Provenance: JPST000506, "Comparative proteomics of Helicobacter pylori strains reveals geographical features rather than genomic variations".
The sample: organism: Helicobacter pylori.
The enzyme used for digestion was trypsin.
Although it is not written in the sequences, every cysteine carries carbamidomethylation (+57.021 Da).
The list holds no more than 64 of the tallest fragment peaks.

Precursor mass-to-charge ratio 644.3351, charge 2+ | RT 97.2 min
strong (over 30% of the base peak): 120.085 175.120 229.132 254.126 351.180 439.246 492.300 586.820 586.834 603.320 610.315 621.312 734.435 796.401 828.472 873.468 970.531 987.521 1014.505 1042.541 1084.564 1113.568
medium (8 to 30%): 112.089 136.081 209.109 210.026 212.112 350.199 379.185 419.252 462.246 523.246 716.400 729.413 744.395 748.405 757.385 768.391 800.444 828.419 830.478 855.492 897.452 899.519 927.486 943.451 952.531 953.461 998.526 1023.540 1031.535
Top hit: DAPNRLEFVAR - almost certain, 98%
Modified residues: none | Molecular formula: C56H90N18O17 | Calculated mass: 1286.6731 Da | Precursor error: -13.6 ppm | Explained intensity: 35% | Precursor neutral mass: 1286.656 Da | Residues whose order the peaks leave open: A2-R5, L6-E7, F8-V9
Fragment matches: 112.09 is imm R-NH3, 175.12 is y(1), 229.13 is y(2)-NH3, 439.25 is int. APNR, 492.30 is y(4), 586.83 is y(10)++, 603.32 is y(5)-H2O, 734.44 is y(6), 796.40 is b(7), 1042.54 is b(9), 1113.57 is b(10)